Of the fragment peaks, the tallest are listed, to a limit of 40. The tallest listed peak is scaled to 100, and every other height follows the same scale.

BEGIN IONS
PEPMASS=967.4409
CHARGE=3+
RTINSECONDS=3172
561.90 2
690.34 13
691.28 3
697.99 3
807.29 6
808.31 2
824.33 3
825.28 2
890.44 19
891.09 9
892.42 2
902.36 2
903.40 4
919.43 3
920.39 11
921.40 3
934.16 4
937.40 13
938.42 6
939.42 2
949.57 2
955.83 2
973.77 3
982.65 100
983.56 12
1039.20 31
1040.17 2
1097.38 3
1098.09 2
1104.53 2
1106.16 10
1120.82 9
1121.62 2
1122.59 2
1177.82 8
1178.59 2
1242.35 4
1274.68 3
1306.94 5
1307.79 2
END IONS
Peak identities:
y7 690.34
y7 M+1 691.28
y11^2+ 697.99
b6-NH3 807.29
b6-NH3 M+1 808.31
b6 824.33
b6 M+1 825.28
b7-H2O 919.43
b7-NH3 920.39
b7-NH3 M+1 921.40
y15^2+ 934.16
b7 937.40
b7 M+1 938.42
y16^2+ 982.65
y17^2+ 1039.20
b16^2+ 1106.16
y18^2+ 1120.82
y19^2+ 1177.82
y20^2+ 1242.35
Best candidate: C(+57.02)QEENYLPSPC(+57.02)QSGQK(+304.21)PC(+57.02)GSGGR, 0.99
Modified residues: carbamidomethylation on C1, carbamidomethylation on C11, a TMTpro tag on K16 and carbamidomethylation on C18 | Chemical formula: C111[13C]7H187N35[15N]2O42S3 | Theoretical neutral mass: 2899.2972 Da | Error: +1.3 ppm | Share of listed intensity explained: 74% | Cleavages seen: 8 of 22 | Observed mass: 2899.301 Da

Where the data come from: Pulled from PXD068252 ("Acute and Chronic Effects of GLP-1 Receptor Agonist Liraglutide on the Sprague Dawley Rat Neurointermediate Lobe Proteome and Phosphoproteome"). Source organism: Rattus norvegicus. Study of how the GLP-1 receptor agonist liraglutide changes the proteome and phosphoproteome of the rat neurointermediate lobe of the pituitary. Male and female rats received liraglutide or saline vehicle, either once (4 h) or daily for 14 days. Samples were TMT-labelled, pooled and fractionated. Digestion of the proteins employed trypsin. The mass spectrometer used was Orbitrap Fusion Lumos, with CID as the fragmentation method. Fragment tolerance: 0.5 m/z.